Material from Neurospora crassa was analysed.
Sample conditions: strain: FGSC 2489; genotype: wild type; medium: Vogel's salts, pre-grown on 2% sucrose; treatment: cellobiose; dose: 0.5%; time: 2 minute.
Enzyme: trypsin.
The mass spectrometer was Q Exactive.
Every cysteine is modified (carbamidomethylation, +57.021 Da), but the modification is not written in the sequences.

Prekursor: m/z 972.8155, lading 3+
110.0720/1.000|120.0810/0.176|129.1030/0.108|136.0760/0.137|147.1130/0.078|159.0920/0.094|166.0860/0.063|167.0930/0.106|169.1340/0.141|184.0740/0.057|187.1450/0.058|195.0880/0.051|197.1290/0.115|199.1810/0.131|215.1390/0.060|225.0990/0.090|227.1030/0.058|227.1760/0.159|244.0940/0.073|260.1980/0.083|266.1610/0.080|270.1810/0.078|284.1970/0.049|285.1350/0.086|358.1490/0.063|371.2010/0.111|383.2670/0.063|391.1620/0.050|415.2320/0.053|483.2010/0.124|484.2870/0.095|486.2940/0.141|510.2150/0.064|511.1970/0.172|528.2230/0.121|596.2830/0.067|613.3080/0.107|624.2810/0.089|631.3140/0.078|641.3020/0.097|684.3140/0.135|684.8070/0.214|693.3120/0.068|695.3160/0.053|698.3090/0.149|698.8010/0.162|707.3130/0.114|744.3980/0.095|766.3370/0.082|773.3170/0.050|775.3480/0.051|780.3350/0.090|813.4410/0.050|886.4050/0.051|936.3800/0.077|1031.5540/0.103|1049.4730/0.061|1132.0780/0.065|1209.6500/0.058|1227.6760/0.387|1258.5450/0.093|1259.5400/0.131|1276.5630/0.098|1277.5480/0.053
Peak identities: [(147.1130, "y1 +K"), (371.2010, "y3 +SH"), (484.2870, "y4 +L"), (813.4410, "y7 +SEI"), (1031.5540, "y9 +FA"), (1227.6760, "y11 +PV"), (244.0940, "b2 +QD"), (391.1620, "b3 +F"), (528.2230, "b4 +H"), (641.3020, "b5 +I"), (1276.5630, "b12"), (707.3130, "b13²⁺ +H"), (129.1030, "y1-H2O"), (266.1610, "y2-H2O"), (1209.6500, "y11-H2O"), (510.2150, "b4-H2O"), (511.1970, "b4-NH3"), (624.2810, "b5-NH3"), (695.3160, "b6-NH3"), (1258.5450, "b12-H2O"), (1259.5400, "b12-NH3"), (698.3090, "b13-H2O²⁺"), (698.8010, "b13-NH3²⁺"), (780.3350, "b14-NH3²⁺"), (613.3080, "a5"), (167.0930, "internal GH-CO"), (169.1340, "internal PV-CO"), (195.0880, "internal GH"), (197.1290, "internal PV"), (199.1810, "internal IL-CO"), (225.0990, "internal SH"), (227.1760, "internal IL"), (285.1350, "internal FH"), (358.1490, "internal GHY"), (415.2320, "internal PVFA"), (631.3140, "internal PVFASE"), (110.0720, "immonium H"), (120.0810, "immonium F"), (136.0760, "immonium Y")]
Best match: QDFHIAGESYAGHYIPVFASEILSHK [90%]
PTMs: none
Elemental formula: C135H194N34O39
Precursor mass error: +0.1 ppm
Matched intensity: 72%
Bond coverage: 12 of 25
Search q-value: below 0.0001
Protein's organism: Neurospora crassa
Precursor neutral mass: 2915.425 Da
Order not fixed by the main ion series: Q1-D2, A6-G12, Y14-I15, P16-V17, F18-A19, S20-I22, S24-H25